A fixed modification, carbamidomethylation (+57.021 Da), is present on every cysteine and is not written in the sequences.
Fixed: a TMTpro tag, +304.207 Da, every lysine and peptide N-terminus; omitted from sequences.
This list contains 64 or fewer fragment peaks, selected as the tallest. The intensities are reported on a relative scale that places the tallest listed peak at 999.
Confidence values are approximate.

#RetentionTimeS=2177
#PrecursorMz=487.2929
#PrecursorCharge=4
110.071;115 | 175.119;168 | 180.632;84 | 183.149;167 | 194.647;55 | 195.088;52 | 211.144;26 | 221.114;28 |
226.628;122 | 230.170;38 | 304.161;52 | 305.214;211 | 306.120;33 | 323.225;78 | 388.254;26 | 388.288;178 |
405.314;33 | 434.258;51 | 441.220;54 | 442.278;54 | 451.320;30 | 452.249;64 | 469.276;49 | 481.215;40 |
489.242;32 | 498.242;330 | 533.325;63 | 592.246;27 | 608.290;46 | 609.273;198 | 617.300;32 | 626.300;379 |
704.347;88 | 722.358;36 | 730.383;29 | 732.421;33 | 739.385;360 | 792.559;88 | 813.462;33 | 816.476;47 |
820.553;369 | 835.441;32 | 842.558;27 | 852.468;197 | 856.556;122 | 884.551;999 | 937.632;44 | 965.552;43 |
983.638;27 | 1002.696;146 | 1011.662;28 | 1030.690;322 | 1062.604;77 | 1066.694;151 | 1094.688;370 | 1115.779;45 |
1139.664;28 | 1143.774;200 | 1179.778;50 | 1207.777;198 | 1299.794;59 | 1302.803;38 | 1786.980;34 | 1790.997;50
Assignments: [(884.551, "b2"), (626.300, "y5"), (1094.688, "b4"), (820.553, "b2-CH4SO"), (739.385, "y6"), (498.242, "y4"), (1030.690, "b4-CH4SO"), (305.214, "whole tag"), (1143.774, "b5-CH4SO"), (609.273, "y5-NH3"), (1207.777, "b5"), (852.468, "y7"), (175.119, "y1"), (183.149, "int PI-CO"), (1066.694, "a4"), (856.556, "a2"), (110.071, "Imm-H"), (1062.604, "y9"), (452.249, "b1"), (441.220, "y3"), (304.161, "y2"), (195.088, "int GH"), (1179.778, "a5"), (608.290, "y5-H2O"), (965.552, "y8"), (481.215, "y4-NH3"), (722.358, "y6-NH3"), (835.441, "y7-NH3"), (221.114, "y3++"), (211.144, "int PI")]
Rank 1: M[Oxidation]KPILLQGHER
How sure: near certain
Mods: oxidation on M1 | Elemental formula: C74[13C]14H150N20[15N]4O22S | Error: -0.2 ppm | Bond coverage: 10 of 10 | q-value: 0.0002 | Order taken from the database: none

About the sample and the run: The origin of the sample is Rattus norvegicus. Recorded for this sample: material: hippocampus; time: aged (70 weeks old at start); tmt mix: ethanol gavage and water gavage rats; fraction: 14. Proteins were subjected to digestion with trypsin. Which instrument? Q Exactive HF.